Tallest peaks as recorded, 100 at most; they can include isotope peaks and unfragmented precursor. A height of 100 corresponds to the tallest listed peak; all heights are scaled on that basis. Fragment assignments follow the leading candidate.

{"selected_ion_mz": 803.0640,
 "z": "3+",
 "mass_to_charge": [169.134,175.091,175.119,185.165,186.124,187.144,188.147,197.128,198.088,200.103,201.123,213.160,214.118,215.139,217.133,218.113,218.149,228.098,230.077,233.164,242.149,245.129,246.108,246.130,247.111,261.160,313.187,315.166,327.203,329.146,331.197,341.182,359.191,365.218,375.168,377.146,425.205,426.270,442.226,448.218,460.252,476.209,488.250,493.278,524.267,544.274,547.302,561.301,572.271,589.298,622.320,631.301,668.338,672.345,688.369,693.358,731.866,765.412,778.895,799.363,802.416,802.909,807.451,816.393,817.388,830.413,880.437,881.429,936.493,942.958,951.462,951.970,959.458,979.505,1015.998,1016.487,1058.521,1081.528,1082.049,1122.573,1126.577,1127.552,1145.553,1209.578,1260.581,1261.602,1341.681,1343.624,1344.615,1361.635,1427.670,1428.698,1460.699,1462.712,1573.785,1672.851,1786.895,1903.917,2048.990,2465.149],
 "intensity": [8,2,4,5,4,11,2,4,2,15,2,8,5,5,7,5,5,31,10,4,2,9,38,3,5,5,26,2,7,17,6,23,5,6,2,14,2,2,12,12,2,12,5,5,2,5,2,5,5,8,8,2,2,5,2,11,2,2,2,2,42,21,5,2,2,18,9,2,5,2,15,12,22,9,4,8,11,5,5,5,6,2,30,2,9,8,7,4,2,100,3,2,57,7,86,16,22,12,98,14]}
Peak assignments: 218.149 is y2 | 365.218 is y3 | 493.278 is y4 | 622.320 is y5 | 693.358 is y6 | 830.413 is y7 | 959.458 is y8 | 1058.521 is y9 | 1145.553 is y10 | 1260.581 is y11 | 1361.635 is y12 | 1460.699 is y13 | 1573.785 is y14 | 1672.851 is y15 | 1786.895 is y16 | 951.462 is y17++ | 2048.990 is y18 | 1081.528 is y19++ | 246.108 is b3 | 359.191 is b4 | 201.123 is y2-NH3 | 1127.552 is y10-H2O | 1343.624 is y12-H2O | 1015.998 is y18-H2O++ | 1016.487 is y18-NH3++ | 228.098 is b3-H2O | 341.182 is b4-H2O | 488.250 is b5-H2O | 816.393 is b8-H2O | 218.113 is a3 | 331.197 is a4 | 185.165 is int(VL-CO) | 186.124 is int(NV-CO) | 187.144 is int(TI-CO) | 197.128 is int(TI-H2O) | 213.160 is int(VL) | 214.118 is int(NV) | 215.139 is int(TI) | 230.077 is int(DN) | 233.164 is int(IF-CO) | 261.160 is int(IF) | 327.203 is int(NVL) | 329.146 is int(DNV) | 377.146 is int(FDN) | 426.270 is int(NVLV) | 442.226 is int(DNVL) | 188.147 is int(TI-CO) isotope | 247.111 is b3 isotope | 951.970 is y17++ isotope
Putative peptide: SGTIFDNVLVTDSVEHAEQFAK, probability 0.99
Bond coverage: 18 of 21 | Protein's organism: Nematostella vectensis | Order not shown by the fragments: S1-T3, A21-K22

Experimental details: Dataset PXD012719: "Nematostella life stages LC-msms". Material from Nematostella vectensis was analysed. The peptides come from proteins digested with trypsin. Acquisition was done on Q Exactive. Multiply charged fragments may be listed at their singly charged m/z, since the data were charge-deconvoluted.